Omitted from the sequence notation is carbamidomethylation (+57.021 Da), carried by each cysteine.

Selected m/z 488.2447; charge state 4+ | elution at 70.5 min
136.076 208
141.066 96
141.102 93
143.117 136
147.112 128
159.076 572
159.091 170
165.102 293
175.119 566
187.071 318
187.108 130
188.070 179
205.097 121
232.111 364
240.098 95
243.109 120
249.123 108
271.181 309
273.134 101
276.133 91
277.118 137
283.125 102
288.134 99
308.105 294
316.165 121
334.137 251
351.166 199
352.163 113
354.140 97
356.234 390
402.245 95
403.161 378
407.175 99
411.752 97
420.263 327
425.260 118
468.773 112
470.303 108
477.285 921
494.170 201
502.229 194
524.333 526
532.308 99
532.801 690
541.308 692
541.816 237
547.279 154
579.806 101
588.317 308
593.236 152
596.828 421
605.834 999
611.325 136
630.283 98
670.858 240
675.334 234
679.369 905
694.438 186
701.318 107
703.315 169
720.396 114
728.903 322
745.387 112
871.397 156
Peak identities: 175.119 y1 +R, 271.181 y4²⁺ +PLR, 356.234 y6²⁺ +GL, 420.263 y7²⁺ +Q, 477.285 y8²⁺ +N, 541.308 y9²⁺ +Q, 605.834 y10²⁺ +E, 679.369 y11²⁺ +F, 728.903 y12²⁺ +V, 187.071 b2 +DA, 334.137 b3 +F, 494.170 b4 +C, 593.236 b5 +V, 524.333 y4-NH3, 694.438 y6-NH3, 411.752 y7-NH3²⁺, 468.773 y8-NH3²⁺, 532.801 y9-NH3²⁺, 596.828 y10-H2O²⁺, 670.858 y11-NH3²⁺, 720.396 y12-NH3²⁺, 159.076 a2, 243.109 internal QN, 249.123 internal FE-CO, 277.118 internal FE, 308.105 internal FC, 407.175 internal FCV
Hits:
* DAFCVFEQNQGLPLRR - 99%
Chemical formula: C85H132N26O25S; Theoretical neutral mass: 1948.9578 Da; Precursor error: -4.1 ppm; Intensity explained: 64%; Bond coverage: 11 of 15; Protein match: Amine oxidase [copper-containing] 3 (AOC3, Q16853); Residues: 427-442; Residues the ladder does not order: D1-A2, G11-L12, P13-R15

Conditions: The sample was sourced from Homo sapiens. Recorded for this sample: material: lung tissue; clinical group: lung adenocarcinoma tumor; method: nanoLC-MS/MS, Q Exactive Plus, data-dependent, label-free. The protease used was trypsin. Fragmentation = HCD.